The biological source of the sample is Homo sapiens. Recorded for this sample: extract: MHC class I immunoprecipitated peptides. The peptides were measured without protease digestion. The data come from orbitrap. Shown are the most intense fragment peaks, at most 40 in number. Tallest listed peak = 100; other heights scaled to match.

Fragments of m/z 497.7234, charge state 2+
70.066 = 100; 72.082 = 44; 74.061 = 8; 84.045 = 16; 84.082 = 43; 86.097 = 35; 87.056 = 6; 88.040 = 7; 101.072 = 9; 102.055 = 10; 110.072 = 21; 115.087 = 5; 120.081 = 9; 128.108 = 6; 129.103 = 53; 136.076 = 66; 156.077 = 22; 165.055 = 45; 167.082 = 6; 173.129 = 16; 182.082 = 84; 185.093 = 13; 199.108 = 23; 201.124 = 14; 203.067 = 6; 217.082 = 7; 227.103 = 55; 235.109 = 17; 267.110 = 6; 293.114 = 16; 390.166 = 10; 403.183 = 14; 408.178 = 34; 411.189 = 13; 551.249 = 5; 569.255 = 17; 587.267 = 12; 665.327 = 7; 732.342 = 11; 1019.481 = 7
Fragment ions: {"P immonium": 70.07, "y1": 182.08, "Y immonium": 136.08, "internal PE": 227.10, "V immonium": 72.08, "y3": 408.18, "internal PE-CO": 199.11, "b6-H2O": 569.26, "E-H2O immonium": 84.05, "a2": 173.13, "y2-H2O": 293.11, "b2": 201.12, "b4": 403.18, "internal SP": 185.09, "internal PSPE": 411.19, "b6": 587.27, "E immonium": 102.06, "y3-H2O": 390.17, "T immonium": 74.06, "D immonium": 88.04, "internal TD": 217.08, "internal DS": 203.07, "internal SP-H2O": 167.08}
Match: VTDSPSPEY - 0.99
Molecular formula: C43H63N9O18 | Monoisotopic mass: 993.4291 Da | Mass error: +3.2 ppm | Explained intensity: 66% | Backbone bonds with an ion: 4 of 8 | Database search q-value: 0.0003 | From protein: Neuronal PAS domain-containing protein 2 (NPAS2, Q99743) | Protein positions: 151-159 | Organism: Homo sapiens | Order not shown by the fragments: V1-T2, D3-S4, P5-S6, P7-E8